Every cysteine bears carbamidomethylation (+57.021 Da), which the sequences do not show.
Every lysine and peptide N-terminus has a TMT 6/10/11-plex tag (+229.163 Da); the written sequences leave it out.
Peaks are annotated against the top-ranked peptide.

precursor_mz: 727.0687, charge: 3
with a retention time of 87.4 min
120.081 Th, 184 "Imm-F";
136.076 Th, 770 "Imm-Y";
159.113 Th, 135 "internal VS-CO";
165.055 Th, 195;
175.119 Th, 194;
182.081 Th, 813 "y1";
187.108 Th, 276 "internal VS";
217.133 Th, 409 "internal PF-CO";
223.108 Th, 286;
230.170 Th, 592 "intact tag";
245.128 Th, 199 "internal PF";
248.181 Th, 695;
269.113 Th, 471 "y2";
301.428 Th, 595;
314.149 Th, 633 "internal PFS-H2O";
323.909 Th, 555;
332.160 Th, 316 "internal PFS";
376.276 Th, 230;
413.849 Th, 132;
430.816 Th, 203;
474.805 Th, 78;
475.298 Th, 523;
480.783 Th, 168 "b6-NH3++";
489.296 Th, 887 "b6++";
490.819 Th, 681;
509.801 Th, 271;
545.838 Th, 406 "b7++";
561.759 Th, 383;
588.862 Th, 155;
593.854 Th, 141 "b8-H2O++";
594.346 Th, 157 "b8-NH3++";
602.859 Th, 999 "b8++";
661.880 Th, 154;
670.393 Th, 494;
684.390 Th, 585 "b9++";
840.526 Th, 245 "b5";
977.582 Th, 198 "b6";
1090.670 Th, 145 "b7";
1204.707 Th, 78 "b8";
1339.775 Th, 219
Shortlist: {"RVIQNHLNYPFSIVSY": "90%"}
Molecular formula: C99[13C]4H156N25[15N]O26; Theoretical neutral mass: 2178.1789 Da; Precursor error: +2.5 ppm; Share of listed intensity explained: 59%; Cleavages seen: 7 of 15; Observed mass: 2178.184 Da; Stretches of unproven order: R1-N5, P10-V14

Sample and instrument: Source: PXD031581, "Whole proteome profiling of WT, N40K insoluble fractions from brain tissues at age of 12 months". The sample originates from Mus musculus. The proteins underwent trypsin digestion. MS/MS on Q Exactive HF, fragmentation by HCD.